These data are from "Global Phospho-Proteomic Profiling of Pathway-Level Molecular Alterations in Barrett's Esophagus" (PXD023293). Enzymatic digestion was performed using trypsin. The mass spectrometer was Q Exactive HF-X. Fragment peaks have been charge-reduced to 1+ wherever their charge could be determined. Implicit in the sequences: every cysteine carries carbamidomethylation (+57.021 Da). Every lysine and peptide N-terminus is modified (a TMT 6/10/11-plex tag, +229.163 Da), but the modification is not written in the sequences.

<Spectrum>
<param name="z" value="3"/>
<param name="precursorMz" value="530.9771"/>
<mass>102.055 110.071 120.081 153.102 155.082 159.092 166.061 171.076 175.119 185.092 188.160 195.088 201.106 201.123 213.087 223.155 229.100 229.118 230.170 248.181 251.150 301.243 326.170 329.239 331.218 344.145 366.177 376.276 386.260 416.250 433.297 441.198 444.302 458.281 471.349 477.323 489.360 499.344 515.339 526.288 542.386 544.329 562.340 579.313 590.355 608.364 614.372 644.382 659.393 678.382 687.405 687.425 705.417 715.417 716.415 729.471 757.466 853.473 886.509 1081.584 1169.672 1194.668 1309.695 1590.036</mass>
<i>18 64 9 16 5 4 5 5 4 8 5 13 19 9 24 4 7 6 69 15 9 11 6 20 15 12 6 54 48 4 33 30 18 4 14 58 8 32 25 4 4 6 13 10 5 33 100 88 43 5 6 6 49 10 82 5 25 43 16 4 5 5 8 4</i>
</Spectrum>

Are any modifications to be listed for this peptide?
The answer is no.

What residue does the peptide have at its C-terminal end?
Lysine, written K.

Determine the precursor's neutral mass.
Mass (neutral) 1589.909 Da, computed as (m/z − 1.00728) × 3.

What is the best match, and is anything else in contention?
TIAELEPMTK (0.99)

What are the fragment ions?
immonium E at 102.06 | cleaved tag at 230.17 | b(1) at 331.22 | y(1) at 376.28 | b(2) at 444.30 | y(2) at 477.32 | b(3) at 515.34 | y(3)-H2O at 590.36 | y(3) at 608.36 | b(4) at 644.38 | y(4)-H2O at 687.41 | y(4) at 705.42 | a(5) at 729.47 | b(5) at 757.47 | b(6) at 886.51

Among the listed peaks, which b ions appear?
b1, b2, b3, b4, b5 and b6.